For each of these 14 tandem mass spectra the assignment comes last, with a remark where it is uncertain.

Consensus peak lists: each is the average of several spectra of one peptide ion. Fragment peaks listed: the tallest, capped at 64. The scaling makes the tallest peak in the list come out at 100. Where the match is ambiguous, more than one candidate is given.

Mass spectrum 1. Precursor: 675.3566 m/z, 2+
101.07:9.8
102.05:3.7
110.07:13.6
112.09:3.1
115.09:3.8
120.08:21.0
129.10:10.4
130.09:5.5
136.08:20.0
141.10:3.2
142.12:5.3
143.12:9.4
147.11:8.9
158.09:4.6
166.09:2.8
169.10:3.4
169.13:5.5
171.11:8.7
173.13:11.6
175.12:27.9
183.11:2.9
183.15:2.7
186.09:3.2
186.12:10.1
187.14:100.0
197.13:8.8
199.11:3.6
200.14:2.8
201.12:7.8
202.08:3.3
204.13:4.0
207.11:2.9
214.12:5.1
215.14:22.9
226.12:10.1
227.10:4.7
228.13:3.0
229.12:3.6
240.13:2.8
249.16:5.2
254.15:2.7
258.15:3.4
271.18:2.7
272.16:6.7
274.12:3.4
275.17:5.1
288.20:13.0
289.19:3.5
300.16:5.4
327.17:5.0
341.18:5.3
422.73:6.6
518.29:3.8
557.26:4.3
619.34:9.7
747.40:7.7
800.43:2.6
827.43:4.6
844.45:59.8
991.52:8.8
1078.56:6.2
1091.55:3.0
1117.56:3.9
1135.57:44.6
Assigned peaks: [(175.12, "y1 +R"), (288.20, "y2 +I"), (518.29, "y4 +TE"), (619.34, "y5 +T"), (747.40, "y6 +Q"), (844.45, "y7 +P"), (422.73, "y7^2"), (991.52, "y8 +F"), (1078.56, "y9 +S"), (1135.57, "y10 +G"), (215.14, "b2 +TI"), (272.16, "b3 +G"), (158.09, "y1-NH3"), (271.18, "y2-NH3"), (827.43, "y7-NH3"), (1117.56, "y10-H2O"), (197.13, "b2-H2O"), (254.15, "b3-H2O"), (341.18, "b4-H2O"), (187.14, "a2"), (143.12, "int. IG-CO"), (171.11, "int. IG"), (226.12, "int. PQ"), (240.13, "int. IGS-H2O"), (258.15, "int. IGS"), (327.17, "int. PQT"), (557.26, "int. PQTTE"), (101.07, "imm. Q"), (102.05, "imm. E"), (112.09, "imm. R-NH3"), (120.08, "imm. F")]
Candidate: TIGSFPQTTEIR
Probability correct: 99%
Mods: none; Share of listed intensity explained: 70%; Backbone bonds with an ion: 9 of 11; Protein match: 5-methyltetrahydropteroyltriglutamate--homocysteine methyltransferase (metE, P25665); Order taken from the database: T1-I2, T9-E10

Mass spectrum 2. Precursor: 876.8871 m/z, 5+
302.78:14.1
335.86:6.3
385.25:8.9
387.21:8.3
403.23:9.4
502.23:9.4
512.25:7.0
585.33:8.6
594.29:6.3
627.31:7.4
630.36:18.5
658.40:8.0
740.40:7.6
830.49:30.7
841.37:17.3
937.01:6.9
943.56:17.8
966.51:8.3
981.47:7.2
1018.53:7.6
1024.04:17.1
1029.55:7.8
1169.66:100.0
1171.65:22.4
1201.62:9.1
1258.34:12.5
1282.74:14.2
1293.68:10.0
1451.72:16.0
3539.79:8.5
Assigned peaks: [(403.23, "y3 +IDR"), (630.36, "y5 +NI"), (830.49, "y7 +SL"), (943.56, "y8 +L"), (1169.66, "y10 +PE"), (585.33, "y10^2"), (1282.74, "y11 +L"), (1293.68, "y35^3"), (658.40, "b6"), (1451.72, "b13"), (966.51, "b18^2"), (1024.04, "b19^2 +N[+0.9840]"), (385.25, "int. SAIL")]
Candidate: TSVLTRPDFYDGVKPIAAN[+0.9840]IDQIVIVSAILPELSLNIIDR
Probability correct: 90%
Mods: deamidation on N19; Share of listed intensity explained: 62%; Backbone bonds with an ion: 11 of 39; Protein match: Small ribosomal subunit biogenesis GTPase RsgA (rsgA, P39286); Order taken from the database: T1-T5, P7-V13, K14-A18, I20-I29, P31-E32, S34-L35, N36-I37, I38-R40

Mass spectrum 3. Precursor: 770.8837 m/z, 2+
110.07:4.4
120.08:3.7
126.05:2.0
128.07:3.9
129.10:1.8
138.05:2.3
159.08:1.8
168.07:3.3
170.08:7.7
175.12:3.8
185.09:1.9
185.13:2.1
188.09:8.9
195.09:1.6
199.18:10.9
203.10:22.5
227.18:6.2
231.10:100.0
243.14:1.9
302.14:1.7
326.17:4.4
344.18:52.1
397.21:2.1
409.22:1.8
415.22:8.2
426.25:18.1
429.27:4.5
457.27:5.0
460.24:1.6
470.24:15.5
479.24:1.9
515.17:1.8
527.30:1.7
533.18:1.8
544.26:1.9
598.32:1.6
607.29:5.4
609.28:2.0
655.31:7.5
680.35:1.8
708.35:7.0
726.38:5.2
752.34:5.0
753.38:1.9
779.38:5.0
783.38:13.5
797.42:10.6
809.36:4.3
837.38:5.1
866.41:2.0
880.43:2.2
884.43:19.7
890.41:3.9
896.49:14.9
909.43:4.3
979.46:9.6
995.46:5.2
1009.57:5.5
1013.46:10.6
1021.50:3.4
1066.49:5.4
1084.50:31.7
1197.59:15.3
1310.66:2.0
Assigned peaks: [(470.24, "y5"), (655.31, "y7 +GQ"), (783.38, "y9 +GA"), (884.43, "y10 +T"), (1013.46, "y11 +E"), (1084.50, "y12 +A"), (1197.59, "y13 +I"), (1310.66, "y14 +I"), (231.10, "b2 +TE"), (344.18, "b3 +I"), (457.27, "b4 +I"), (159.08, "y2-H2O"), (708.35, "y8-H2O"), (866.41, "y10-H2O"), (995.46, "y11-H2O"), (1066.49, "y12-H2O"), (326.17, "b3-H2O"), (203.10, "a2"), (429.27, "a4"), (185.13, "int. IA"), (195.09, "int. HG"), (199.18, "int. II-CO"), (227.18, "int. II"), (243.14, "int. EI"), (302.14, "int. AET"), (415.22, "int. IAET"), (110.07, "imm. H")]
Candidate: TEIIAETGAGQHGVAS
Probability correct: 99%
Mods: none; Share of listed intensity explained: 69%; Backbone bonds with an ion: 8 of 15; Protein match: Tryptophan synthase beta chain (trpB, P0A879); Order taken from the database: T1-E2, G8-A9, G10-Q11, H12-S16

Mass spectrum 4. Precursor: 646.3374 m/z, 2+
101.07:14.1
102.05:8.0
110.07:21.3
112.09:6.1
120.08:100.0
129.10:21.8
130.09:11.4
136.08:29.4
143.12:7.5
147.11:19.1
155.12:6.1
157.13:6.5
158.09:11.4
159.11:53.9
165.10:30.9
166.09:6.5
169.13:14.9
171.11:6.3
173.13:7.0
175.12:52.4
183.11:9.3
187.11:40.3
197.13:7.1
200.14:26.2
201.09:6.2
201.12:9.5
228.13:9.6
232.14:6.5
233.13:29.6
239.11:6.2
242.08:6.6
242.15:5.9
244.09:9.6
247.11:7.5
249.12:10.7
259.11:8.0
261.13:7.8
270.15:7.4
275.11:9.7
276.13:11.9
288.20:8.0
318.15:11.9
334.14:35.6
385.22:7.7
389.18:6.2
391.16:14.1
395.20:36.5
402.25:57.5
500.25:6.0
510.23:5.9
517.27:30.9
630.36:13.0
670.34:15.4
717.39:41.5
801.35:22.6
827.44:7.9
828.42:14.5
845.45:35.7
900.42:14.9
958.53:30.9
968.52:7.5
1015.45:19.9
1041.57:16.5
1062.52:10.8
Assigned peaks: [(175.12, "y1 +R"), (288.20, "y2 +I"), (402.25, "y3 +N"), (517.27, "y4 +N[+0.9840]"), (630.36, "y5 +L"), (717.39, "y6 +S"), (845.45, "y7 +Q"), (958.53, "y8 +L"), (187.11, "b2 +SV"), (334.14, "b3 +M[+15.9949]"), (158.09, "y1-NH3"), (385.22, "y3-NH3"), (500.25, "y4-NH3"), (827.44, "y7-H2O"), (828.42, "y7-NH3"), (1041.57, "y9-CH4SO"), (270.15, "b3-CH4SO"), (159.11, "a2"), (389.18, "int. M[+15.9949]LQ"), (101.07, "imm. Q"), (112.09, "imm. R-NH3")]
Candidate: SVM[+15.9949]LQSLN[+0.9840]NIR
Probability correct: 98%
Mods: oxidation on M3 and deamidation on N8; Share of listed intensity explained: 44%; Backbone bonds with an ion: 9 of 10; Protein match: DNA-binding protein StpA (stpA, P0ACG1); Order taken from the database: S1-V2

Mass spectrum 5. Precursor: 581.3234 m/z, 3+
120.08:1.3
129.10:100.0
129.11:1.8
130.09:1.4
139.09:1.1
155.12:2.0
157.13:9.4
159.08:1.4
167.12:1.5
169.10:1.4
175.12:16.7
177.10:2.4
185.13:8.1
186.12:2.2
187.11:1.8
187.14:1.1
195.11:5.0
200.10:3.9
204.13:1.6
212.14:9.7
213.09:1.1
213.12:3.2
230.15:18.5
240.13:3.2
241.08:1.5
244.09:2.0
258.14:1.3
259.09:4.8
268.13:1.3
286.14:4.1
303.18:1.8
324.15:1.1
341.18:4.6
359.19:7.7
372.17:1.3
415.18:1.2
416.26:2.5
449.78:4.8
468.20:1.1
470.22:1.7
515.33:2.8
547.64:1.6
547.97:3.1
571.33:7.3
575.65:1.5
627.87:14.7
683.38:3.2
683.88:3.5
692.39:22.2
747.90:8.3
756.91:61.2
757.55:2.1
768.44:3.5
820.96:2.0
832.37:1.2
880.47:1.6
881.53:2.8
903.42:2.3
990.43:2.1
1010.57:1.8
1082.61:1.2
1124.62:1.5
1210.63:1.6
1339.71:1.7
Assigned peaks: [(175.12, "y1 +R"), (303.18, "y2 +Q"), (416.26, "y3 +I"), (515.33, "y4 +V"), (449.78, "y7^2 +LNR"), (571.33, "y9^2 +NE"), (627.87, "y10^2 +I"), (692.39, "y11^2 +E"), (756.91, "y12^2 +E"), (820.96, "y13^2 +K"), (547.64, "y13^3"), (230.15, "b2 +TK"), (359.19, "b3 +E"), (768.44, "y6-NH3"), (881.53, "y7-NH3"), (1010.57, "y8-NH3"), (1124.62, "y9-NH3"), (683.38, "y11-H2O^2"), (747.90, "y12-H2O^2"), (212.14, "b2-H2O"), (213.12, "b2-NH3"), (341.18, "b3-H2O"), (470.22, "b4-H2O"), (240.13, "int. KE-H2O"), (241.08, "int. EE-H2O"), (244.09, "int. NE"), (258.14, "int. KE"), (259.09, "int. EE"), (372.17, "int. EEI"), (129.11, "imm. R"), (547.97, "y13^3 13C"), (683.88, "y11-H2O^2 13C")]
Candidate: TKEEINELNRVIQR
Probability correct: 99%
Mods: none; Share of listed intensity explained: 57%; Backbone bonds with an ion: 10 of 13; Order taken from the database: N6-E7, L8-R10

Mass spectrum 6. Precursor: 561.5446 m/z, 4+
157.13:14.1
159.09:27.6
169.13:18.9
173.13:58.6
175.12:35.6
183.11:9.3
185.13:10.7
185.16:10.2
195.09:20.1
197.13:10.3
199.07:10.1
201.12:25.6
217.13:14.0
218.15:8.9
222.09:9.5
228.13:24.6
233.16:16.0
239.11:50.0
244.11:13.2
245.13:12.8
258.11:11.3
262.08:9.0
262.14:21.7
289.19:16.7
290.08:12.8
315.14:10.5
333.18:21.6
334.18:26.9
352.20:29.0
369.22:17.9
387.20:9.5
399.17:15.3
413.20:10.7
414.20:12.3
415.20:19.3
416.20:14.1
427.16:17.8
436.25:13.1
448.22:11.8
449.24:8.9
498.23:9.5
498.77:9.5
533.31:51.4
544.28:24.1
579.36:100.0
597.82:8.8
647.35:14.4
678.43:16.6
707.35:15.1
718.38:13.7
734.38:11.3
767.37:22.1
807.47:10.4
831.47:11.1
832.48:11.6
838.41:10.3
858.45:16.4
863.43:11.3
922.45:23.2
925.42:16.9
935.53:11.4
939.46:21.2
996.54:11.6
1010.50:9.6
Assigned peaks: [(218.15, "y2 +AK"), (289.19, "y3 +A"), (436.25, "y4 +F"), (533.31, "y5 +P"), (647.35, "y6 +N"), (734.38, "y7 +S"), (544.28, "y15^3"), (239.11, "b2 +TH"), (352.20, "b3 +L"), (449.24, "b7^2"), (996.54, "b8 +V"), (498.77, "b8^2"), (597.82, "b10^2 +PT"), (201.12, "y2-NH3"), (387.20, "int. PFAA"), (413.20, "int. PTVD")]
Candidate: THLNFQRVPTVDTSNPFAAK
Probability correct: 99%
Mods: none; Share of listed intensity explained: 26%; Backbone bonds with an ion: 12 of 19; Protein match: Probable phosphoribulokinase (prkB, P0AEX5); Order taken from the database: T1-H2, N4-F5, Q6-R7, P9-T10, V11-T13, A19-K20

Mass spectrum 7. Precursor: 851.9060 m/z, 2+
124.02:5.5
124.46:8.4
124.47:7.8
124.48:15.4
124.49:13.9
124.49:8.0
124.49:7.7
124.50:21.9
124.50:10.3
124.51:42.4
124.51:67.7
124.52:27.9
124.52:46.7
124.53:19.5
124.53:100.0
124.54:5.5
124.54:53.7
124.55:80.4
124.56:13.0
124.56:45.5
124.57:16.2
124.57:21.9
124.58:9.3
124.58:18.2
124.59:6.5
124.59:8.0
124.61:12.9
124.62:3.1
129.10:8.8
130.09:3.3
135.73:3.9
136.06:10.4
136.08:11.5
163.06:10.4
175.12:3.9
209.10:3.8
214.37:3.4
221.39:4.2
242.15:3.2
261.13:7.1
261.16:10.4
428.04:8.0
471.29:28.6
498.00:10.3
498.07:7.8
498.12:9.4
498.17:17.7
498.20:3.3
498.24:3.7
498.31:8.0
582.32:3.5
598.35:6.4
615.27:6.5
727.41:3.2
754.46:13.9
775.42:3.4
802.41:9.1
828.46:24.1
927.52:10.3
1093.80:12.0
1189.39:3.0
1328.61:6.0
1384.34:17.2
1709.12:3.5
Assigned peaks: [(261.16, "y3 +GGK"), (471.29, "y5 +PL"), (727.41, "y7 +QQ"), (828.46, "y8 +T"), (927.52, "y9 +V"), (129.10, "y1-H2O"), (130.09, "y1-NH3"), (582.32, "y6-NH3"), (136.08, "imm. Y")]
Candidate: S[+79.9663]TGSYSLVTQQPLGGK
Probability correct: 55%
Runners-up: STGS[+79.9663]YSLVTQQPLGGK 10%; STGSYS[+79.9663]LVTQQPLGGK 10%; STGSY[+79.9663]SLVTQQPLGGK 10%
Positional isomers that this scan does not fully resolve.
Protein match: DNA-directed RNA polymerase subunit beta (rpoB, P0A8V2)

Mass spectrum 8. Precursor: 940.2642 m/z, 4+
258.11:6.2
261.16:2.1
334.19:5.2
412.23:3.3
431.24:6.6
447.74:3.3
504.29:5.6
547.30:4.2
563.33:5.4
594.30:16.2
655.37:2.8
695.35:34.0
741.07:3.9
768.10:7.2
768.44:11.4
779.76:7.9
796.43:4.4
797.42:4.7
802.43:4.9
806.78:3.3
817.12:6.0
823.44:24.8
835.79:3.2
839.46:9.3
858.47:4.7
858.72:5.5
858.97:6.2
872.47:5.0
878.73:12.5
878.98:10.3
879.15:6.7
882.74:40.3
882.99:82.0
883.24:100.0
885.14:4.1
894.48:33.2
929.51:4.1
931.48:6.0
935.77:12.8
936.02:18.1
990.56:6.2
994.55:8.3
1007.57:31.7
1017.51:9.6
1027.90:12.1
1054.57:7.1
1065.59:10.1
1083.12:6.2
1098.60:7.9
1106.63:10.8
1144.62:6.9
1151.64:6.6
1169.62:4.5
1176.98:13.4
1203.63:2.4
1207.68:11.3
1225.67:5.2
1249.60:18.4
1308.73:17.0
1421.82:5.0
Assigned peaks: [(431.24, "y5"), (594.30, "y6 +Y"), (695.35, "y7 +T"), (823.44, "y8 +K"), (412.23, "y8^2"), (894.48, "y9 +A"), (447.74, "y9^2"), (1007.57, "y10 +L"), (504.29, "y10^2"), (1106.63, "y11 +V"), (1207.68, "y12 +T"), (1308.73, "y13 +T"), (1421.82, "y14 +I"), (990.56, "y20^2"), (1083.12, "y22^2 +GK"), (1151.64, "y23^2 +H"), (768.10, "y23^3"), (839.46, "y25^3 +VD"), (994.55, "y30^3"), (1144.62, "y34^3"), (858.72, "y34^4"), (1176.98, "y35^3 +P"), (882.99, "y35^4"), (563.33, "b5"), (779.76, "b23^3"), (1225.67, "b24^2 +I"), (931.48, "b18-H2O^2"), (935.77, "precursor-H2O^4"), (936.02, "precursor-NH3^4"), (334.19, "int. PHV"), (768.44, "y23^3 13C"), (858.97, "y34^4 13C"), (883.24, "y35^4 13C")]
Candidate: TKPHVN[+0.9840]VGTIGHVDHGKTTLTAAITTVLAKTYGGAAR
Probability correct: 99%
Mods: deamidation on N6; Share of listed intensity explained: 72%; Backbone bonds with an ion: 18 of 36; Order taken from the database: T1-K2, H4-V5, N6-V7, G8-H12, V13-D14, G16-K17, T18-A23, G33-R37

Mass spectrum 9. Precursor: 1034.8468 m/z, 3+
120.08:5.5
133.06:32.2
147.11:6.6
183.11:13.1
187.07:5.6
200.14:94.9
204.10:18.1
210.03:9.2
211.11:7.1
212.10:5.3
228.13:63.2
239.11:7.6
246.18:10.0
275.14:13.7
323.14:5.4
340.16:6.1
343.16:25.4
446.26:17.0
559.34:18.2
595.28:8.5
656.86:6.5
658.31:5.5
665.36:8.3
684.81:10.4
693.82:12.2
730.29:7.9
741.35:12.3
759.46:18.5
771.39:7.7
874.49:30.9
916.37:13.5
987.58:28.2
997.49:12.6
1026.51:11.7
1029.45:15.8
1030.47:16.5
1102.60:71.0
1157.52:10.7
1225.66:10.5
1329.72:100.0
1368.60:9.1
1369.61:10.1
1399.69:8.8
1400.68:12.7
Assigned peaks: [(147.11, "y1 +K"), (246.18, "y2 +V"), (446.26, "y4 +AE"), (559.34, "y5 +I"), (759.46, "y7 +SI"), (874.49, "y8 +D"), (987.58, "y9 +L"), (1102.60, "y10 +D"), (1329.72, "y12 +NL"), (665.36, "y12^2"), (239.11, "b2 +TH"), (200.14, "int. NL-CO"), (228.13, "int. NL"), (343.16, "int. NLD")]
Candidate: THVSDTSVVLSM[+15.9949]DNN[+0.9840]RNLDLDSIIAEVK
Probability correct: 35%
Runners-up: THVSDTSVVLSM[+15.9949]DN[+0.9840]NRNLDLDSIIAEVK 30%; THVSDTSVVLSM[+15.9949]DNNRN[+0.9840]LDLDSIIAEVK 20%
Positional isomers that this scan does not fully resolve.

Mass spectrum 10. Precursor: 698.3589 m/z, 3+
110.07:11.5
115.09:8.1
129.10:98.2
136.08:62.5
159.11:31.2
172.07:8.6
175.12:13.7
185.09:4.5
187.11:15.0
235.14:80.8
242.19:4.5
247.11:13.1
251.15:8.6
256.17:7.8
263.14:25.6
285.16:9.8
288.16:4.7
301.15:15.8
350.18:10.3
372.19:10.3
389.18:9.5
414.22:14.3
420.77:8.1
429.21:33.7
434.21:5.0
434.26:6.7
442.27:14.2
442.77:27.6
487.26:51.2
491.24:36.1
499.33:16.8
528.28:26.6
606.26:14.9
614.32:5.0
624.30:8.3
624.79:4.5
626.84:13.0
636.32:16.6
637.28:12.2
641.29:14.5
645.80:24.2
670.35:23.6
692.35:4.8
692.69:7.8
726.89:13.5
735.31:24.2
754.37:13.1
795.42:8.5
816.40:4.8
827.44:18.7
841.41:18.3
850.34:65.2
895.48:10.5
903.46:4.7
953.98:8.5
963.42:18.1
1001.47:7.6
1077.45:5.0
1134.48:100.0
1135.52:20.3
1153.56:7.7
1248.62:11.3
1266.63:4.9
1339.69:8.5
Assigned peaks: [(175.12, "y1 +R"), (487.26, "y5"), (350.18, "y7^2 +PD"), (827.44, "y8 +K"), (414.22, "y8^2"), (626.84, "y13^2"), (1339.69, "y14 +S"), (670.35, "y14^2"), (726.89, "y15^2 +I"), (795.42, "y16^2 +H"), (903.46, "y18^2 +TD"), (953.98, "y19^2 +T"), (636.32, "y19^3"), (187.11, "b2 +SV"), (288.16, "b3 +T"), (641.29, "b6 +TDH"), (754.37, "b7 +I"), (841.41, "b8 +S"), (1153.56, "b12"), (1266.63, "b13 +I"), (1135.52, "b12-H2O"), (1248.62, "b13-H2O"), (159.11, "a2"), (692.35, "precursor-H2O^3"), (692.69, "precursor-NH3^3"), (110.07, "imm. H")]
Candidate: SVTTDHISPAGSIKPDSPAGR
Probability correct: 99%
Mods: none; Share of listed intensity explained: 30%; Backbone bonds with an ion: 11 of 20; Protein match: Aconitate hydratase A (acnA, P25516); Order taken from the database: S1-V2, T4-D5, P9-S12, P15-D16, S17-G20

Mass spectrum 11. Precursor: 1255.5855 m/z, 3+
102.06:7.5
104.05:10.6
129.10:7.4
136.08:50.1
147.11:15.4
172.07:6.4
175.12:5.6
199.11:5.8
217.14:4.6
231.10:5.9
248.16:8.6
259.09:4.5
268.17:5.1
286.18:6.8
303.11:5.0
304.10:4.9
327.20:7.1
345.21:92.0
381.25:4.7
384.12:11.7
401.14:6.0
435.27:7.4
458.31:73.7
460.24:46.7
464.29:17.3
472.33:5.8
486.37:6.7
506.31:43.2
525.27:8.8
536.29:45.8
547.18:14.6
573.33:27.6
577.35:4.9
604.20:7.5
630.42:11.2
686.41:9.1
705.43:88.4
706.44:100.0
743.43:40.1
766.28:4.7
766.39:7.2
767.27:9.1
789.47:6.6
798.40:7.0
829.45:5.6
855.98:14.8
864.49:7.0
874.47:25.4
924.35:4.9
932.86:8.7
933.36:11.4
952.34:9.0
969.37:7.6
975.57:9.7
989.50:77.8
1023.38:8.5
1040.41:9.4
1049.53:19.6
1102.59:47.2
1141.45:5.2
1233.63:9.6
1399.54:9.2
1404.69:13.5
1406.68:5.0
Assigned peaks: [(147.11, "y1 +K"), (248.16, "y2 +T"), (345.21, "y3 +P"), (460.24, "y4 +D"), (573.33, "y5 +L"), (686.41, "y6 +I"), (743.43, "y7 +G"), (874.47, "y8 +M"), (989.50, "y9 +D"), (1102.59, "y10 +I"), (1233.63, "y11 +M"), (1404.69, "y13 +GN"), (286.18, "b3 +SVV"), (129.10, "y1-H2O"), (327.20, "y3-H2O"), (268.17, "b3-H2O"), (172.07, "int. GN"), (199.11, "int. PT"), (231.10, "int. TE"), (259.09, "int. EE"), (303.11, "int. GNM"), (304.10, "int. DMG"), (102.06, "imm. E"), (104.05, "imm. M"), (136.08, "imm. Y")]
Candidate: SVVANTVKGGDGNYGYNAATEEYGNMIDMGILDPTK
Probability correct: 90%
Mods: none; Share of listed intensity explained: 46%; Backbone bonds with an ion: 13 of 35; Protein match: Chaperonin GroEL (groEL, P0A6F5); Order taken from the database: S1-V3, A4-Y23, G24-N25

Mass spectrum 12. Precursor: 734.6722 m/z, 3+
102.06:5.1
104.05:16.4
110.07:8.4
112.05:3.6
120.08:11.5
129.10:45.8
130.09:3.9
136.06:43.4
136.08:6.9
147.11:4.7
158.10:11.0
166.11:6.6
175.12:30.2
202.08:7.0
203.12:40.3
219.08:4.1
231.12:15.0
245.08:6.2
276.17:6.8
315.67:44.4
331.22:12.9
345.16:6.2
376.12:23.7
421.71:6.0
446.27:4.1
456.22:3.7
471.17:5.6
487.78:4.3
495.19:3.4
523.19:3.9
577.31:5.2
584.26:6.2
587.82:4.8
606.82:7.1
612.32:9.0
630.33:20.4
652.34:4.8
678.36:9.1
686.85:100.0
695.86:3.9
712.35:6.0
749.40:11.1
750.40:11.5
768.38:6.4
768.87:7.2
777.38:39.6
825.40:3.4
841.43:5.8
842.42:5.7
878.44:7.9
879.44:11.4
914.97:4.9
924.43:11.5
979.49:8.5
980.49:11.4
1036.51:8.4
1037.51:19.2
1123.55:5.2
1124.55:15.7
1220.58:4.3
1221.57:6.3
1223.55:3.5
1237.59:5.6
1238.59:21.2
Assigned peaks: [(175.12, "y1 +R"), (446.27, "y4 +SAI"), (577.31, "y5 +M"), (678.36, "y6 +T"), (749.40, "y7 +A"), (878.44, "y8 +E"), (979.49, "y9 +T"), (1036.51, "y10 +G"), (1123.55, "y11 +S"), (102.06, "imm. E"), (104.05, "imm. M")]
Candidate: TMDMVRMVN[+0.9840]SGTEATMSAIR
Probability correct: 99%
Mods: deamidation on N9; Share of listed intensity explained: 14%; Backbone bonds with an ion: 9 of 19; Protein match: Glutamate-1-semialdehyde 2,1-aminomutase (hemL, P23893); Order taken from the database: T1-N9, S17-I19

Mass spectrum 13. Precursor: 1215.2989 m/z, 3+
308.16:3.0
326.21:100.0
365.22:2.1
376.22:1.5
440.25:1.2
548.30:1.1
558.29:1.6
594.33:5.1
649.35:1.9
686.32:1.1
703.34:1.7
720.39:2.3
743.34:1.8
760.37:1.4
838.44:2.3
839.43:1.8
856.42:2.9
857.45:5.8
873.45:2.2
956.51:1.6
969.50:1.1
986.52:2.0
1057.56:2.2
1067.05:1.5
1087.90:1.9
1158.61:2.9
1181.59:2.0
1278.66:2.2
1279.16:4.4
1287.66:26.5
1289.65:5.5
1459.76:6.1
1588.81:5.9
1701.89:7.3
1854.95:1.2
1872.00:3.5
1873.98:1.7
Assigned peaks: [(376.22, "y3 +TQK"), (548.30, "y5 +TA"), (649.35, "y6 +T"), (720.39, "y7 +A"), (857.45, "y8 +H"), (956.51, "y9 +V"), (1057.56, "y10 +T"), (1158.61, "y11 +T"), (1289.65, "y12 +M"), (1459.76, "y14 +GL"), (1588.81, "y15 +E"), (1701.89, "y16 +I"), (1872.00, "y18 +GI"), (1067.05, "y20^2 +NF"), (1181.59, "y22^2 +ND"), (1287.66, "y24^2 +VI"), (839.43, "y8-H2O"), (1854.95, "y18-NH3"), (1278.66, "y24-H2O^2"), (1279.16, "y24-NH3^2")]
Candidate: TTNC[+57.0215]LAPLAKVINDNFGIIEGLMTTVHATTATQK
Probability correct: 90%
Mods: carbamidomethylation on C4; Share of listed intensity explained: 40%; Backbone bonds with an ion: 16 of 33; Protein match: Glyceraldehyde-3-phosphate dehydrogenase A (gapA, P0A9B2); Order taken from the database: T1-K10, V11-I12, N13-D14, N15-F16, G17-I18, G21-L22, T30-A31, T32-K34

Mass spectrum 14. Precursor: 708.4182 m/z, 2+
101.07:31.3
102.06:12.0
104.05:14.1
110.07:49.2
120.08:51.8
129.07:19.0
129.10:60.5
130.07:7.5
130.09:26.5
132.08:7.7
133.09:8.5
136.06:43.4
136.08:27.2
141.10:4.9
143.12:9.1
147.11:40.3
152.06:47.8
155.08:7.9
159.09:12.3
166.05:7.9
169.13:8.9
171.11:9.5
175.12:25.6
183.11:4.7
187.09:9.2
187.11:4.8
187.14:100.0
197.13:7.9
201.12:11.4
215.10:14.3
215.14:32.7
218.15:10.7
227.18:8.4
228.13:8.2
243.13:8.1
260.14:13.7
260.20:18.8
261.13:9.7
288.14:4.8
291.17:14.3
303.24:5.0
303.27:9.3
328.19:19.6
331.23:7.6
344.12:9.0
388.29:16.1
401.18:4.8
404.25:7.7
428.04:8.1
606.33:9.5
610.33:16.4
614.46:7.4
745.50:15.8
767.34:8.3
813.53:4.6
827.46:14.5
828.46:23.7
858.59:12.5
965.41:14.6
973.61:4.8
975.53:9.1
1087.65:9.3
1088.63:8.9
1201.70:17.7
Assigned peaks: [(147.11, "y1 +K"), (260.20, "y2 +L"), (388.29, "y3 +K"), (614.46, "y5 +LI"), (745.50, "y6 +M"), (858.59, "y7 +I"), (973.61, "y8 +D"), (1087.65, "y9 +N"), (1201.70, "y10 +N"), (215.14, "b2 +TL"), (129.10, "y1-H2O"), (130.09, "y1-NH3"), (197.13, "b2-H2O"), (187.14, "a2"), (344.12, "int. NND"), (104.05, "imm. M")]
Candidate: TLNNDIMLIKLK
Probability correct: 99%
Mods: none; Share of listed intensity explained: 36%; Backbone bonds with an ion: 9 of 11; Order taken from the database: T1-L2

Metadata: In terms of species, the sample is from Escherichia coli. The data were collected using HCD fragmentation.